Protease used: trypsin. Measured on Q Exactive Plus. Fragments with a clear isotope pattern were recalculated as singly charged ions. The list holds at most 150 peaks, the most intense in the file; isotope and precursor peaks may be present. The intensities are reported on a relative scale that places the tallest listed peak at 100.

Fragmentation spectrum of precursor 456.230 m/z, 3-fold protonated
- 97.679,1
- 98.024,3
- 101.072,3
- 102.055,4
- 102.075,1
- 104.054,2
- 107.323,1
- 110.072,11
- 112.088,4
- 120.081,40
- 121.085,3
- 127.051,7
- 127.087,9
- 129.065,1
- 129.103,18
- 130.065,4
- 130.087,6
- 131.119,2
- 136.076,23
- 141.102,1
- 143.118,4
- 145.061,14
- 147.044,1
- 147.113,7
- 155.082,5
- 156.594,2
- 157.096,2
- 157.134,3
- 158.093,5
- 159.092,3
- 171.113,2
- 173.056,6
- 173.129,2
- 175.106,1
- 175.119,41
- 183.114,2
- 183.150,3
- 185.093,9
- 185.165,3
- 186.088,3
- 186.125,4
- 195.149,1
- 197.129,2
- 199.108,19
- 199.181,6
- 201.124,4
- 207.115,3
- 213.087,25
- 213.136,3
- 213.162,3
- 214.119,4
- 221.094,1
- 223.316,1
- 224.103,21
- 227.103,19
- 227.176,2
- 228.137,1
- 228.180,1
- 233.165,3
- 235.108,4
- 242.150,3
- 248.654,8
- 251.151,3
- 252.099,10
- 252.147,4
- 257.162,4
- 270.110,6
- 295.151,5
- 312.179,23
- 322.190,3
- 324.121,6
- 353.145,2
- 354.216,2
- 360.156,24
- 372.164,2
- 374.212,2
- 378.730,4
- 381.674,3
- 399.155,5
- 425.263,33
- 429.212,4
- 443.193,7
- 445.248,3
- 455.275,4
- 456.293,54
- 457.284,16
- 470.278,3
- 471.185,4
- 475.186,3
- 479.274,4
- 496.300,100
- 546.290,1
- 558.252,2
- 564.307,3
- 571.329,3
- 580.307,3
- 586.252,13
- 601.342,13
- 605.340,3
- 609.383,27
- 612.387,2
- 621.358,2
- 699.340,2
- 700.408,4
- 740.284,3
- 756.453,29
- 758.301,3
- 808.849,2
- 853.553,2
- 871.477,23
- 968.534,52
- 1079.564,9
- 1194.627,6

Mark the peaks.
y1 at 175.119 | y2 at 312.179 | y2^2+ at 156.594 | y3 at 425.263 | y3^2+ at 213.136 | y4 at 496.300 | y4^2+ at 248.654 | y5 at 609.383 | y6 at 756.453 | y6^2+ at 378.730 | y7 at 871.477 | y8 at 968.534 | y10 at 1194.627 | b2 at 173.056 | b3 at 270.110 | b4 at 399.155 | b7 at 758.301 | y1-17 at 158.093 | y2-17 at 295.151 | y4-17 at 479.274 | y9-18 at 1079.564 | b3-18 at 252.099 | b7-18 at 740.284 | a2 at 145.061 | int. GP-28 at 127.087 | int. GP at 155.082 | int. PD-28 at 185.093 | int. PE-28 at 199.108 | int. PD at 213.087 | int. PE at 227.103 | int. LH at 251.151 | int. ALH at 322.190 | int. PDF at 360.156 | int. PEPDF at 586.252 | int. PEPDFI at 699.340 | imm(E) at 102.055 | imm(H) at 110.072 | imm(R-17) at 112.088 | imm(F) at 120.081 | imm(F) M+1 at 121.085

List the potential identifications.
DGPEPDFIALHR
Assignment confidence: firm

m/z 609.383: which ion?
m/z 609.383 is due to y5, that is, the last 5 residues (IALHR), charge 1+.

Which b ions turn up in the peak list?
b2, b3, b4 and b7.

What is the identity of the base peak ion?
m/z 496.300 is y4: the last 4 residues (ALHR), charge 1+.

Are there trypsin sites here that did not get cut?
No, none.